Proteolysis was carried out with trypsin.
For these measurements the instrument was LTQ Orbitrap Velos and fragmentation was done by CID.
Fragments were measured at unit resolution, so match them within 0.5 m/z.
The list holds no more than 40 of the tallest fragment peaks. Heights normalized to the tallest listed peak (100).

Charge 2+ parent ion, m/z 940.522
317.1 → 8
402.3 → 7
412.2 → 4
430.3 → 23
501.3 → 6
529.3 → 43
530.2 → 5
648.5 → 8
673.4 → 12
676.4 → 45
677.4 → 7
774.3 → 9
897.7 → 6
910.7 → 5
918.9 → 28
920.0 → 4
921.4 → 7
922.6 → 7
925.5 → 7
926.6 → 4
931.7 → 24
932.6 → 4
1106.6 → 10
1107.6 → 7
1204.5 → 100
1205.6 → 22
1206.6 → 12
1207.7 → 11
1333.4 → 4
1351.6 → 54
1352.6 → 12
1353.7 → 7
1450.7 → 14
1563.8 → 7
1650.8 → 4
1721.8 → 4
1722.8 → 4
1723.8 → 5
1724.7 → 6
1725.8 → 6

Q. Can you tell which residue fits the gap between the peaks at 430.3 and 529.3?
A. A difference of 99.0 is observed; it matches valine (V), residue mass 99.1.

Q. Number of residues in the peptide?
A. 15 residues long.

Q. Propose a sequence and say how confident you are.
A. (+229.16)-SLVFPWFTPGSSGLR
Conf.: almost certain, 99%
Next best: none close

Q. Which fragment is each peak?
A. 317.1 [b1], 402.3 [a2], 412.2 [b2-H2O], 430.3 [b2], 529.3 [b3], 530.2 [b3 13C], 648.5 [a4], 673.4 [y7], 676.4 [b4], 677.4 [b4 13C], 774.3 [y8], 921.4 [y9], 931.7 [precursor-H2O++], 1106.6 [b7], 1204.5 [y11], 1205.6 [y11 13C], 1351.6 [y12], 1352.6 [y12 13C], 1450.7 [y13], 1563.8 [y14]

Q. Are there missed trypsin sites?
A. No missed cleavages.

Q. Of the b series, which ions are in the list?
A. b1, b2, b3, b4 and b7.